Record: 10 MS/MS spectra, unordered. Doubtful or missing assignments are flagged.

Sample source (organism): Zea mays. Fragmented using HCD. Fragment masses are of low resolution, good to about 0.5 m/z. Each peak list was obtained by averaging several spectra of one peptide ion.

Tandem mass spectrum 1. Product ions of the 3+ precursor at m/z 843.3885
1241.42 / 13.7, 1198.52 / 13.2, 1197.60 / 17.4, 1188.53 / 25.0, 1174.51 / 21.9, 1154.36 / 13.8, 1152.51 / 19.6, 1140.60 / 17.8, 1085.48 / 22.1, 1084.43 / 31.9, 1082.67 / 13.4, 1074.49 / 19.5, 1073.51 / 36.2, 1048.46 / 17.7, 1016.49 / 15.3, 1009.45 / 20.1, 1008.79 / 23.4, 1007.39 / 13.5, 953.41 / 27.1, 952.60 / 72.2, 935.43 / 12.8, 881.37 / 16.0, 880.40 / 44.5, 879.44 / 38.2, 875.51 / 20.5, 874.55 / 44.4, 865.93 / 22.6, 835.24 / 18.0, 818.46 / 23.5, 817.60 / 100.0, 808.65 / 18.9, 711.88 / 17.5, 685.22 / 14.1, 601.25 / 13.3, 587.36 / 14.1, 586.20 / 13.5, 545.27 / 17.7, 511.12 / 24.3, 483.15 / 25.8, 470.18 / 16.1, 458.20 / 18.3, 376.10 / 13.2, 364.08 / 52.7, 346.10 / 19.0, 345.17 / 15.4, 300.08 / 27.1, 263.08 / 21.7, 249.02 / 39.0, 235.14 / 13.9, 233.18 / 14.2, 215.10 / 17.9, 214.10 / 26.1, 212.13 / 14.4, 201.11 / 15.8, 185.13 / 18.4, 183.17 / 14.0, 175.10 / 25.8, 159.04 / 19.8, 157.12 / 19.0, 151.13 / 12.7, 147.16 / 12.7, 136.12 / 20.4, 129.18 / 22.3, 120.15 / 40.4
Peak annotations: y1 +R at 175.10; y3 +GL at 345.17; y4 +L at 458.20; y5 +S at 545.27; y8 +GNY at 879.44; y9 +H at 1016.49; y10 +G at 1073.51; y11 +D at 1188.53; y13(2+) +SF at 711.88; y15(2+) +PN[Deamidated] at 817.60; y16(2+) +N at 874.55; y18(2+) +GV at 952.60; y19(2+) +L at 1009.45; y21(2+) +DF at 1140.60; b2 +TM[Oxidation] at 249.02; b3 +D at 364.08; b4 +F at 511.12; b3-H2O at 346.10; a4 at 483.15; immonium F at 120.15; immonium Y at 136.12; y10 iso1 at 1074.49
Matches:
1. TM[Oxidation]DFLGVNPN[Deamidated]SFDGHGNYSLGLR	toss-up
2. TM[Oxidation]DFLGVN[Deamidated]PNSFDGHGNYSLGLR	toss-up

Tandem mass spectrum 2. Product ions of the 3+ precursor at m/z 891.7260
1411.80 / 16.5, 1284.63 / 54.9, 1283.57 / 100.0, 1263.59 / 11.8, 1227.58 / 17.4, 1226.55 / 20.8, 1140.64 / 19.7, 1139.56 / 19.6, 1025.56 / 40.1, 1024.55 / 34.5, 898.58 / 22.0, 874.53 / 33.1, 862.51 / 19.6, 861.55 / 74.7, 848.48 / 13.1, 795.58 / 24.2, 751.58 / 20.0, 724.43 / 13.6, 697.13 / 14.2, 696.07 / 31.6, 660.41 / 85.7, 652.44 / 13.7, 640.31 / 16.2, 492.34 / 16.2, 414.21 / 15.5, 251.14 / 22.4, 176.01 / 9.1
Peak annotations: y4 at 492.34; y6 +PA at 660.41; y8 +SN at 861.55; y9 +Y at 1024.55; y10 +D at 1139.56; y11 +S at 1226.55; y12 +G at 1283.57; y13 +Q at 1411.80; b2 +SY at 251.14; b3 +Y at 414.21; b5 +TH at 652.44; b6 +V at 751.58; b11(2+) at 696.07; b12(2+) +G at 724.43; b7 or b15-NH3(2+) at 898.58; y8 iso1 at 862.51; y11 iso1 at 1227.58; y12 iso1 at 1284.63
Matches:
1. SYYTHVM[Oxidation]HNLQGSDYSNPATSER	near certain
Elemental formula: C113H165N33O41S
Calculated monoisotopic mass: 2672.1561 Da

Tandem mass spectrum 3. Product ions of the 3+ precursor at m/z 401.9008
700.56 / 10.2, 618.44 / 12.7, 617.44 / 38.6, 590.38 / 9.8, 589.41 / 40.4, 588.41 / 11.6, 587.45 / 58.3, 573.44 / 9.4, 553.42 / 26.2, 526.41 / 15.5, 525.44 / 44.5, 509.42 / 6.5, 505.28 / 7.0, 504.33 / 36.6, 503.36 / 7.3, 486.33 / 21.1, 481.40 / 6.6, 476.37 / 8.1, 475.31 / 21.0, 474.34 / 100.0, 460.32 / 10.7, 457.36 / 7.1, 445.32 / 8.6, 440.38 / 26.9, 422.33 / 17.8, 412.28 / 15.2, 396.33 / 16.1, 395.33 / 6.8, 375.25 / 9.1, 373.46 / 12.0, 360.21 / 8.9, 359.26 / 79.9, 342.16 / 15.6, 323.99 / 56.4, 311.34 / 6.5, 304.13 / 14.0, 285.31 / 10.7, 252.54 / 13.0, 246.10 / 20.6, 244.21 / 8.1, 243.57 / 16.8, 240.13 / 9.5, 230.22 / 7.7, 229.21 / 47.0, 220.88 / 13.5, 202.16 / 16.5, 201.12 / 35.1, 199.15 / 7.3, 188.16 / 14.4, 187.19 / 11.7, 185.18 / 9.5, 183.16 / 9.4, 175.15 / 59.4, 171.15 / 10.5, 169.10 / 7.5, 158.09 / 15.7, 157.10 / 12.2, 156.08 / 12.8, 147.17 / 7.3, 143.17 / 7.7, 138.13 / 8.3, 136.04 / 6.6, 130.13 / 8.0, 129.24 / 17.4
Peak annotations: y1 +R at 175.15; y2 +A at 246.10; y3 +L at 359.26; y4 +D at 474.34; y5 +I at 587.45; y6 +I at 700.56; b2 +RM[Oxidation] at 304.13; b4 +VT at 504.33; b5 +I at 617.44; y2-NH3 at 229.21; y4-NH3 at 457.36; b4-H2O at 486.33; a3 at 375.25; y3 iso1 at 360.21; y4 iso1 at 475.31; b4 iso1 at 505.28; y5 iso1 at 588.41; b5 iso1 at 618.44
Matches:
1. RM[Oxidation]VTIIDLAR	near certain
Elemental formula: C51H94N16O15S
Calculated monoisotopic mass: 1202.6805 Da

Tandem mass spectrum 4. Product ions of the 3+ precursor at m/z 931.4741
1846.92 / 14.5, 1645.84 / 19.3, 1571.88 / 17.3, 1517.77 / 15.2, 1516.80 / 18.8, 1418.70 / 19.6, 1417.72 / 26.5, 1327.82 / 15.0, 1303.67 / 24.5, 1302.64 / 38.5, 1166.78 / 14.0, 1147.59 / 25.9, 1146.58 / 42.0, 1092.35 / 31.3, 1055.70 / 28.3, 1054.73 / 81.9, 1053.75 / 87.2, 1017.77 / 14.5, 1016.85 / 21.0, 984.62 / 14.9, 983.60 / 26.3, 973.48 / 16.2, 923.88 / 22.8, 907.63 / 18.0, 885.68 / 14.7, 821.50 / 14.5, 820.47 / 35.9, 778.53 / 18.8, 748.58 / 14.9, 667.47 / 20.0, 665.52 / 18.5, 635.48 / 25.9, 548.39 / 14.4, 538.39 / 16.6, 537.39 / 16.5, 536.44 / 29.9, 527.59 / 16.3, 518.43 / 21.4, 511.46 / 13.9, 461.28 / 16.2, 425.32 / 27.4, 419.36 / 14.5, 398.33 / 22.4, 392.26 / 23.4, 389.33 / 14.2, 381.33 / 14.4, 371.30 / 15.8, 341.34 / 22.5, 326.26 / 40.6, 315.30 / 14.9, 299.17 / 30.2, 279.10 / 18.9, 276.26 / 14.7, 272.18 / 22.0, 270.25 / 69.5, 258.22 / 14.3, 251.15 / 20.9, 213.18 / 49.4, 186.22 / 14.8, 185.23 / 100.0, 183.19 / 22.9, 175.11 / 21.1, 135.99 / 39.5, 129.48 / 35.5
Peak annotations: y1 +R at 175.11; y7 at 820.47; y8 +Y at 983.60; y9 +Y at 1146.58; y11 +GV at 1302.64; y12 +D at 1417.72; y13 +V at 1516.80; y14 +E at 1645.84; y19(2+) at 1092.35; b2 +VI at 213.18; b3 +G at 270.25; b5 +LQ at 511.46; a2 at 185.23; a9 at 907.63; immonium Y at 135.99; y7 iso1 at 821.50; y8 iso1 at 984.62; y9 iso1 at 1147.59; y11 iso1 at 1303.67; y12 iso1 at 1418.70; y13 iso1 at 1517.77
Matches:
1. VIGLQVPIDVLEVDGVYYGFSGC[Carbamidomethyl]HR	near certain
Elemental formula: C127H194N32O37S
Calculated monoisotopic mass: 2791.4003 Da

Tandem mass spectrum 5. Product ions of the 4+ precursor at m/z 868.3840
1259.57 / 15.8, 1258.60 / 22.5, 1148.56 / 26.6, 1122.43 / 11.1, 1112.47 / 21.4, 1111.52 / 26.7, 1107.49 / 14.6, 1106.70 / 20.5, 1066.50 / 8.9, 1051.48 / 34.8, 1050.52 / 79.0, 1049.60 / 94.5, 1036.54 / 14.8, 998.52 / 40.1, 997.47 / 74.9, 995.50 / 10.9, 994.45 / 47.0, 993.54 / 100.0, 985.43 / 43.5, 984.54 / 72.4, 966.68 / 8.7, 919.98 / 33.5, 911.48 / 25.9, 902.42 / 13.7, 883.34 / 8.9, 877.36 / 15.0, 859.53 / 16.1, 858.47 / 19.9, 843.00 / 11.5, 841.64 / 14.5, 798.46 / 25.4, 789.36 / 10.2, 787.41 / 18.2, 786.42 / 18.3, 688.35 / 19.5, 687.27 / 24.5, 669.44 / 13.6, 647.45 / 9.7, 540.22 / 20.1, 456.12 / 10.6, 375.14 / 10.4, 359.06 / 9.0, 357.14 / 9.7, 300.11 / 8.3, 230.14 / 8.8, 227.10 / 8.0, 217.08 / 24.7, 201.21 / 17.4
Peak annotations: y4 at 540.22; y5 +F at 687.27; y6 +V at 786.42; y8 +PN at 997.47; y9 +N[Deamidated] at 1112.47; y10 +F at 1259.57; b2 +SE at 217.08; b14(2+) at 798.46; b18(2+) at 993.54; b19(2+) +I at 1049.60; b20(2+) +L at 1106.70; y7-NH3 at 883.34; b17-H2O(2+) at 919.98; y25(3+) or b18-H2O(2+) at 984.54; y8 iso1 at 998.52
Matches:
1. SEESSVHTHEENDNSSSEILFN[Deamidated]PNVFTEYK	toss-up
2. SEESSVHTHEENDNSSSEILFNPN[Deamidated]VFTEYK	long shot
3. SEESSVHTHEENDN[Deamidated]SSSEILFNPNVFTEYK	long shot
4. SEESSVHTHEEN[Deamidated]DNSSSEILFNPNVFTEYK	long shot

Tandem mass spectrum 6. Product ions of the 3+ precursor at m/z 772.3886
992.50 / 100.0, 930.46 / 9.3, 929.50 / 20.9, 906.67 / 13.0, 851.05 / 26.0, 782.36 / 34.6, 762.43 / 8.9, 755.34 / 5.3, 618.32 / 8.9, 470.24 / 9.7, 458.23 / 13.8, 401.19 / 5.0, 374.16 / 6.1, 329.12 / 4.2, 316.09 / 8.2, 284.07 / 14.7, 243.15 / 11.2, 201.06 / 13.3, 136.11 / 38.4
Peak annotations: y8 at 929.50; y16(2+) at 851.05; b3 +SDL at 316.09; y17-H2O(2+) at 906.67; a5 at 458.23; immonium Y at 136.11; y8 iso1 at 930.46
Matches:
1. SDLGLEAGTEAENVYHVGQVVK	toss-up

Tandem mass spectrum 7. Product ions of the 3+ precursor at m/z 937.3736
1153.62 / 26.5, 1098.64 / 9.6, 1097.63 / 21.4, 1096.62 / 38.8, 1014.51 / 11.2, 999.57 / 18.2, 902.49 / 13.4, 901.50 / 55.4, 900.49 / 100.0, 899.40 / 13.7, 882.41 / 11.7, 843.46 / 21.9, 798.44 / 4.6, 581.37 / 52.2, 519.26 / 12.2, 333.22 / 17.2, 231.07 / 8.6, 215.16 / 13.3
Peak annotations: y5 at 581.37; y7 +FD at 843.46; y8 +G at 900.49; y9 +V at 999.57; y10 +P at 1096.62; y11 +G at 1153.62; b8 at 882.41; b9-H3PO4 at 899.40; b10-H3PO4 at 1014.51; y8 iso1 at 901.50; y10 iso1 at 1097.63
Matches:
1. TGRGS[Phospho]DLDDDEDDDAGPVGFDGYSVR	likely
2. T[Phospho]GRGSDLDDDEDDDAGPVGFDGYSVR	long shot

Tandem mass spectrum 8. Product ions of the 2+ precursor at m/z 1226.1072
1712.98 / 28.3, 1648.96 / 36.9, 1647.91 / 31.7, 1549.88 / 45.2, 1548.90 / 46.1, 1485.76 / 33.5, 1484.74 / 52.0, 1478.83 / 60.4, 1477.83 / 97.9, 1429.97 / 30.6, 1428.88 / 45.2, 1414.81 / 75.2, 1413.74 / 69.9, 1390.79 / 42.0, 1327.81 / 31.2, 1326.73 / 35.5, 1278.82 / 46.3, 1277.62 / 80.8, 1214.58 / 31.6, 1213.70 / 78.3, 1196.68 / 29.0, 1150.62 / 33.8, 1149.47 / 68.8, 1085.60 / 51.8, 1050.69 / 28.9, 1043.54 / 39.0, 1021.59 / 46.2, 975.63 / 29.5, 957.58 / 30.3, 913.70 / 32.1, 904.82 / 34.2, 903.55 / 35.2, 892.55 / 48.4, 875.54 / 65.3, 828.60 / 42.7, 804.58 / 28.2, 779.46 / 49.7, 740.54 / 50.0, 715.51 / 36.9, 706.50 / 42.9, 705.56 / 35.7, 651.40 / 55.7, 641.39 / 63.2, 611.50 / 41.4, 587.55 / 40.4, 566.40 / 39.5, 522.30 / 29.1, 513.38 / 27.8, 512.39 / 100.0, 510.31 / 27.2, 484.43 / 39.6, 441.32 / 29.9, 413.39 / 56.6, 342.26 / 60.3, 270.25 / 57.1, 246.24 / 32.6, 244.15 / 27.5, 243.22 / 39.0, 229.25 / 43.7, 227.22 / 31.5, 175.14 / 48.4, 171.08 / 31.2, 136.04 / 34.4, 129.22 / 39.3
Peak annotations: y1 +R at 175.14; y2 +A at 246.24; y4 +M[Oxidation]E at 522.30; y5 +E at 651.40; y6 +Q at 779.46; y7 +L at 892.55; y8 +E at 1021.59; y10 +QQ at 1277.62; y11 +L at 1390.79; y12 +S at 1477.83; y13 +A at 1548.90; b2 +VA at 171.08; b3 +V at 270.25; b5 +LE at 512.39; b6 +V at 611.50; b7 +E at 740.54; b8 +Y at 903.55; a5 at 484.43; b5 iso1 at 513.38; y10 iso1 at 1278.82; y12 iso1 at 1478.83; y13 iso1 at 1549.88
Matches:
1. VAVLEVEYASLQQELQEM[Oxidation]EAR	near certain
Elemental formula: C105H171N27O38S
Calculated monoisotopic mass: 2450.1999 Da

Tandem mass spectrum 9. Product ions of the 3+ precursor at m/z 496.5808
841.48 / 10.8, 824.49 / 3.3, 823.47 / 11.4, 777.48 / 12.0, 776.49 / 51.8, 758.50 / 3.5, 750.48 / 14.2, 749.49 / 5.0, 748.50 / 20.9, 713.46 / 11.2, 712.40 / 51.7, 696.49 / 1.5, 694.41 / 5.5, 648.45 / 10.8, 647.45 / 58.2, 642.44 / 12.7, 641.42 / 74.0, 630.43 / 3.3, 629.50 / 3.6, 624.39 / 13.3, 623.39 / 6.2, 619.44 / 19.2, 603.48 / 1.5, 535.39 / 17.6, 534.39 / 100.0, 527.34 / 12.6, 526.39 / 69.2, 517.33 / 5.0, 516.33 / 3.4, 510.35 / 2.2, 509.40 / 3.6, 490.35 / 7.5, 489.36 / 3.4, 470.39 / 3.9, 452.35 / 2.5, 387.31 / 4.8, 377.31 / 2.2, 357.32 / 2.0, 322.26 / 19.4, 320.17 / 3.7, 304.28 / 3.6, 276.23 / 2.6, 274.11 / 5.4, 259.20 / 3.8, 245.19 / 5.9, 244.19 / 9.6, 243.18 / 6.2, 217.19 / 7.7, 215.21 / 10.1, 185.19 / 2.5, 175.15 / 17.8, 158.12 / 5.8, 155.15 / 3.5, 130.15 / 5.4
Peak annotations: y1 +R at 175.15; y2 +F at 322.26; y4 +GF at 526.39; y5 +N[Deamidated] at 641.42; y6 +A at 712.40; y7 +E at 841.48; b4 at 534.39; b5 +L at 647.45; b6 +E at 776.49; y3-NH3 at 452.35; y4-NH3 at 509.40; y5-H2O at 623.39; y5-NH3 at 624.39; y7-H2O at 823.47; b3-H2O at 387.31; b4-H2O at 516.33; b4-NH3 at 517.33; b5-H2O at 629.50; b6-H2O at 758.50; a2 at 276.23; a3 at 377.31; a5 at 619.44; a6 at 748.50; y4 iso1 at 527.34; b4 iso1 at 535.39; y5 iso1 at 642.44; b5 iso1 at 648.45; y6 iso1 at 713.46; b6 iso1 at 777.48
Matches:
1. RFTELEAN[Deamidated]GFFR	near certain
Elemental formula: C68H98N18O20
Calculated monoisotopic mass: 1486.7205 Da

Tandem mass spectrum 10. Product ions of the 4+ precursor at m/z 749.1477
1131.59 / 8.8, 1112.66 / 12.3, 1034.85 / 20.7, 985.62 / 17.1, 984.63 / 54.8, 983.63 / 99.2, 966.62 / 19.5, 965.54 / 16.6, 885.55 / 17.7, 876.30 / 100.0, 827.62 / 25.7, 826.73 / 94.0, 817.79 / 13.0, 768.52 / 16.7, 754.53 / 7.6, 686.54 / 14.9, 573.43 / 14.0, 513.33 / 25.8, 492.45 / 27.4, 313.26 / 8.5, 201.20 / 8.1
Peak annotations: y5 at 573.43; y6 +L at 686.54; y9 +PTV at 983.63; y15(2+) at 826.73; y16(2+) +V at 876.30; y19(2+) +GFL at 1034.85; b5 at 513.33; y2-NH3 at 201.20; y7-NH3 at 768.52; b10-H2O at 965.54; b11-H2O at 1112.66; y9(2+) or b10(2+) at 492.45; y9-NH3 or b10-NH3 at 966.62; y9 iso1 at 984.63
Matches:
1. TPSQVVADQGFLVSSDNHKPTVLVQQAK	very likely
Elemental formula: C131H213N37O43
Calculated monoisotopic mass: 2992.5618 Da